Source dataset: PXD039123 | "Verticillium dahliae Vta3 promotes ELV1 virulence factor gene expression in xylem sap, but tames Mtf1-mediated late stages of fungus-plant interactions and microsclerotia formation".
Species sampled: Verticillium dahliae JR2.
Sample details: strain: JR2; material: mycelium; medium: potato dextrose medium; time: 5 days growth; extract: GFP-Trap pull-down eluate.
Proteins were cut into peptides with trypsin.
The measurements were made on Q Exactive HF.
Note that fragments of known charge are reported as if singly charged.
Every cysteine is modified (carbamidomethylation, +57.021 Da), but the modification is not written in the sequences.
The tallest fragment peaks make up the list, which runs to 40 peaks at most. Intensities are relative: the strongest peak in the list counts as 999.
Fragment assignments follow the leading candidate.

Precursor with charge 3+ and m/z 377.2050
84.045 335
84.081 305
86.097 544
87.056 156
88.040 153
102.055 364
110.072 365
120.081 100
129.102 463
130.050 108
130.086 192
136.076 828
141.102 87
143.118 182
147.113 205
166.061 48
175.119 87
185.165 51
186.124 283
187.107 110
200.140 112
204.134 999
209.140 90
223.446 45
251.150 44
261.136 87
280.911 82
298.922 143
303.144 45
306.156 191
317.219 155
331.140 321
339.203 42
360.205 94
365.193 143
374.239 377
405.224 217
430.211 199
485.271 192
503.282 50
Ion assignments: y1 +K = 147.113 | y2 +G = 204.134 | y3 +I = 317.219 | y4 +G = 374.239 | y5 +E = 503.282 | b3 +NIH = 365.193 | y1-H2O = 129.102 | y1-NH3 = 130.086 | y2-H2O = 186.124 | y2-NH3 = 187.107 | y5-H2O = 485.271 | a1 = 87.056 | a2 = 200.140 | int IH = 251.150 | imm(E-H2O) = 84.045 | imm(K-NH3) = 84.081 | imm(L/I) = 86.097 | imm(E) = 102.055 | imm(H) = 110.072 | imm(Y) = 136.076
Match: NIHVYEGIGK
Probability: 0.99
Observed mass: 1128.593 Da
Order not fixed by the main ion series: N1-H3, V4-Y5